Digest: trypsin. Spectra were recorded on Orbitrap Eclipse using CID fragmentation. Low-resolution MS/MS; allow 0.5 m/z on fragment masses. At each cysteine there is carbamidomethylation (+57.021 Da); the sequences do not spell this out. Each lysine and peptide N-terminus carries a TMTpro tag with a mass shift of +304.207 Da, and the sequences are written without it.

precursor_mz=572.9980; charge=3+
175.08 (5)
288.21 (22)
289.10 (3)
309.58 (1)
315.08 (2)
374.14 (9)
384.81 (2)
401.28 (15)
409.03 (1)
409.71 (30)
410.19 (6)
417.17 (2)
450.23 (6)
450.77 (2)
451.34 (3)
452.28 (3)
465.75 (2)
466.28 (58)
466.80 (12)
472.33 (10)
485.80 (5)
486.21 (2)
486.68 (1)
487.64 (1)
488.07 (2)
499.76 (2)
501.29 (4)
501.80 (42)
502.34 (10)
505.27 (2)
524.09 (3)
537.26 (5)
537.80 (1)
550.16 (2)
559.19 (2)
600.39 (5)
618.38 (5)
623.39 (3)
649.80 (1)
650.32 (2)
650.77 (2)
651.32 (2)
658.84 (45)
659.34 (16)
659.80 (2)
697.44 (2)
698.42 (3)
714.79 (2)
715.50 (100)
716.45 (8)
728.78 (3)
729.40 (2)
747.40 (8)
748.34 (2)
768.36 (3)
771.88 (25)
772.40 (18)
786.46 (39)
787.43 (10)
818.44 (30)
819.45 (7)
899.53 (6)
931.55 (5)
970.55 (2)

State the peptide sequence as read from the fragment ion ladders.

The precursor ion (m/z 572.9980, charge 3+) has a neutral mass of 1715.972 Da.

Stepping through the y ions from the C-terminus, beginning from water plus a proton (19.018):
y1 175.08: +156.06 = R
y2 288.21: +113.13 = L/I
y3 401.28: +113.07 = L/I
y4 472.33: +71.05 = A
y? 786.46: +314.13 = maybe Q + W; order not shown
y? 899.53: +113.07 = L/I
y? 970.55: +71.02 = A
What is left from the last y ion to MH+: 746.43 = a stretch that the mass alone does not identify

b ions read from the N-terminal end; the starting point is a proton (1.007):
b2 505.27: +504.26 = maybe A + E, or L/I + S, or T + V, after taking off the terminal +304.21; order not shown
b3 618.38: +113.11 = L/I
b4 747.40: +129.02 = E
b5 818.44: +71.04 = A
b6 931.55: +113.11 = L/I

That gives [gap 504.26]LEAL[gap 314.13]ALLR; these steps do not settle the rest. Read L as L or I.

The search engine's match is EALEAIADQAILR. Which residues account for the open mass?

[TMTpro]-EA accounts for the 504.26 gap (calc. 504.287).
ADQ accounts for the 314.13 gap (calc. 314.123).
The peptide's calculated mass is 1715.974 Da.

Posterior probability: 99%
Ion assignments:
175.08 → y1 +R
288.21 → y2 +L
401.28 → y3 +I
472.33 → y4 +A
786.46 → y7 +ADQ
899.53 → y8 +I
450.23 → y8 2+
970.55 → y9 +A
485.80 → y9 2+
505.27 → b2 +EA
618.38 → b3 +L
747.40 → b4 +E
374.14 → b4 2+
818.44 → b5 +A
409.71 → b5 2+
931.55 → b6 +I
466.28 → b6 2+
501.80 → b7 2+ +A
623.39 → b9 2+ +DQ
658.84 → b10 2+ +A
771.88 → b12 2+ +IL
698.42 → y6-NH3
715.50 → y6 or b11 2+
748.34 → b4 isotope
787.43 → y7 isotope
819.45 → b5 isotope